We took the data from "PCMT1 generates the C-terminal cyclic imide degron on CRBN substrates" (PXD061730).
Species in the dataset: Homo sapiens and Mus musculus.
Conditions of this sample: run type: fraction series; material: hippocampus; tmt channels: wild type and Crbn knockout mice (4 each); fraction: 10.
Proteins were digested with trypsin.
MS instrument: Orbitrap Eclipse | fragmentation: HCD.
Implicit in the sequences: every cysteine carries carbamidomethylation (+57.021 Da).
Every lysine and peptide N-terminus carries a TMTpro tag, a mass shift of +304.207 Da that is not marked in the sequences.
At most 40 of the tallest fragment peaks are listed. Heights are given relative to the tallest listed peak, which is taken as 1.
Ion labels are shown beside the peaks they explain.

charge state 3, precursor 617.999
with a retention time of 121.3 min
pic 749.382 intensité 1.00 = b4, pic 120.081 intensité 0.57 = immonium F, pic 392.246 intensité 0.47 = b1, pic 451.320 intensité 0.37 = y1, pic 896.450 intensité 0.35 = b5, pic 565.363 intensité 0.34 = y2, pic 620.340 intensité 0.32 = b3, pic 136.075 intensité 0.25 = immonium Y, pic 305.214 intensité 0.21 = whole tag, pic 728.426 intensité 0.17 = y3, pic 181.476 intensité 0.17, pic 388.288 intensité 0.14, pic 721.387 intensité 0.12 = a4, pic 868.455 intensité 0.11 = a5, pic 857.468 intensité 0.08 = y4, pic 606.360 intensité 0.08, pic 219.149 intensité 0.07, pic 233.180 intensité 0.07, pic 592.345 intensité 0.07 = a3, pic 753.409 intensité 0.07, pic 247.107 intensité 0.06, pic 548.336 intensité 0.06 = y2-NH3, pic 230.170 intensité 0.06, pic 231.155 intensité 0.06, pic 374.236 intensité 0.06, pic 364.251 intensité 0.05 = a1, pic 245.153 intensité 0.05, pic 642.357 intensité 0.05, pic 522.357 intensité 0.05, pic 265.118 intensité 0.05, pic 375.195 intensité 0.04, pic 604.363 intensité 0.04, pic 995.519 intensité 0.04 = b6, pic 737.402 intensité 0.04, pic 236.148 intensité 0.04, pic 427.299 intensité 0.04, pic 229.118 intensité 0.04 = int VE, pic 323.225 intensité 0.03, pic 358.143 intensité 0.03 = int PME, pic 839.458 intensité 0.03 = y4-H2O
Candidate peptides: {"SPMEFVEYNK": "99%"}
Modified residues: only the fixed ones | Formula: C72[13C]14H132N14[15N]4O24S | Bonds covered: 8 of 9 | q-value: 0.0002